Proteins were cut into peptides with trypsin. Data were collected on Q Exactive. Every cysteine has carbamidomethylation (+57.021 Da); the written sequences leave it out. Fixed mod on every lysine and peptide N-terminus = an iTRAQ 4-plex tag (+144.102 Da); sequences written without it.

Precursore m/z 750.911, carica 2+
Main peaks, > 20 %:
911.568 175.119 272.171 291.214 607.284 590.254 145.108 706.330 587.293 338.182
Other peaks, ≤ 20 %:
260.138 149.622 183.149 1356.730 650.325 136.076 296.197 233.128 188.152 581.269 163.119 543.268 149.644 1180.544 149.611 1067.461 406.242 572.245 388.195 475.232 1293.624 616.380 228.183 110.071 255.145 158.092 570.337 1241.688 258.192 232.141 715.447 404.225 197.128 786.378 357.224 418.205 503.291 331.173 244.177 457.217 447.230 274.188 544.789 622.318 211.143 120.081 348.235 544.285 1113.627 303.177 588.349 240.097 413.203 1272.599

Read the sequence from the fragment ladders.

The precursor is at m/z 750.911, its charge is 2+, and its neutral mass is 1499.807 Da.

For the y series, read from the C-terminus and start from water plus a proton (19.018):
y1 175.119: +156.101 = R
y 404.225: +229.106 = possibly Q + T (order not shown)
y 503.291: +99.066 = V
y 616.380: +113.089 = L/I
y 715.447: +99.067 = V
y 911.568: +196.121 = possibly P + V (order not shown)
y 1113.627: +202.059 = possibly A + M, or D + S (order not shown)
y 1241.688: +128.061 = possibly Q, or A + G (order not shown)
From the last y ion to the intact peptide (MH+): 259.13 = perhaps D, after taking off the terminal +144.10

The b ions, taken from the N-terminus, build up from a proton (1.007):
b1 260.138: +259.131 = perhaps D, after taking off the terminal +144.10
b2 331.173: +71.035 = A
b3 388.195: +57.022 = G
b4 475.232: +87.037 = S
b5 590.254: +115.022 = D
b7 786.378: +196.124 = possibly P + V (order not shown)

Putting the steps together: [259.131]AGSD[196.124]VLV[229.106]R. This is not a full sequence. L = Leu or Ile.

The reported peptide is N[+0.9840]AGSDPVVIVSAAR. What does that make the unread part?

Gap 259.131 -> [+144.1021]-N[+0.9840] (259.129)
Gap 196.124 -> PV (196.121)
Gap 229.106 -> SAA (229.106)
Peptide mass: 1499.807 Da (calculated).

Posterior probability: 0.99
Peak annotations:
whole tag: 145.108
y1-NH3: 158.092
y1: 175.119
a1: 232.141
b1: 260.138
PVV internal: 296.197
a2: 303.177
b2: 331.173
b3: 388.195
y4: 404.225
a4: 447.230
b4-H2O: 457.217
b4: 475.232
y5: 503.291
b5-H2O: 572.245
b5: 590.254
y6: 616.380
y7: 715.447
b7: 786.378
y9: 911.568
y11: 1113.627
y13: 1241.688